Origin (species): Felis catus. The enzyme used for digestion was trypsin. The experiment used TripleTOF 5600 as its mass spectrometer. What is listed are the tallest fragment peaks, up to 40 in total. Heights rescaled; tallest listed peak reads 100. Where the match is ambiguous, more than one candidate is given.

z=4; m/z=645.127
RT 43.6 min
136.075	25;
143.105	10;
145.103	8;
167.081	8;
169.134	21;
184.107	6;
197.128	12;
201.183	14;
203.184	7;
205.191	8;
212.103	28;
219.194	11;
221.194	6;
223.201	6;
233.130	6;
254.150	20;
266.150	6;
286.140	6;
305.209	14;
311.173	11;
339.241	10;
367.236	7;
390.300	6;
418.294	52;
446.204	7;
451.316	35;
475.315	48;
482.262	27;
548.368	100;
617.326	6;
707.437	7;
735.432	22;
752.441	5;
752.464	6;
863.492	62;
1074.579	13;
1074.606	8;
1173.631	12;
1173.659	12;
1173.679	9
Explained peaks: y1 (451.32); y2 (548.37); y11^2 (752.46); b1 (418.29); b2 (475.32); b4 (735.43); b5 (863.49); b7 (1074.58); b8 (1173.66); a1 (390.30); a4 (707.44); int. VP-CO (169.13); int. PN-CO (184.11); int. VP (197.13); int. PN (212.10); int. PVG (254.15); int. GID (286.14); int. PNV (311.17); int. GPYQ (446.20); int. PVGID (482.26); immonium Y (136.08); tag ion (305.21)
First choice: [iTRAQ8plex]-IGPYQPNVPVGIDYVIPK[iTRAQ8plex] (prob. 90%)
Theoretical neutral mass: 2576.4828 Da
Backbone bonds with an ion: 8 of 17
Measured neutral mass: 2576.479 Da
Order not shown by the fragments: P3-Y4, P6-N7, P9-I16